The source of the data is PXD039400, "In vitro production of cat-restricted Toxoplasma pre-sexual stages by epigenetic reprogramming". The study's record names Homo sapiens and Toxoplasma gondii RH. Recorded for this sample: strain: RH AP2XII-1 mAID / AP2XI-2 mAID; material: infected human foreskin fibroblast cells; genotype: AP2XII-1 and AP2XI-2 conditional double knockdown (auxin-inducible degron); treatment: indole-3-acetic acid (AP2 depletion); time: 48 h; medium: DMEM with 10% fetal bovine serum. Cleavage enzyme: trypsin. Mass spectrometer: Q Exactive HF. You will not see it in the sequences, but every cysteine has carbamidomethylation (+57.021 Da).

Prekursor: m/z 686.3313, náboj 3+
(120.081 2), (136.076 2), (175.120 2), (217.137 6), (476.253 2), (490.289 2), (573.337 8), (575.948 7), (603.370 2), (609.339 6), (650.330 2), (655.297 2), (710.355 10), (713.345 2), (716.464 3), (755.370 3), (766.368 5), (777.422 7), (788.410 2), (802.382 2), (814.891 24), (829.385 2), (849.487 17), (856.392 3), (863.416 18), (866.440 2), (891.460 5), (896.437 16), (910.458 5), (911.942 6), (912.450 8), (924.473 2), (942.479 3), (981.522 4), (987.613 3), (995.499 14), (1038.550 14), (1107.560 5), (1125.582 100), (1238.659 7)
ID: FSPPPFVEAGDNPASIAYR, carrying a sodium ion in place of a proton (+21.982 Da) at an undetermined site
Reliability: low, 40%
Peaks accounted for:
F immonium 120.08
Y immonium 136.08
y1 175.12
y16^3 575.95
y5 609.34
y14^2 766.37
y7 777.42
y15^2 814.89
y16^2 863.42
y8 891.46
y17^2 911.94
y17^2 isotope 912.45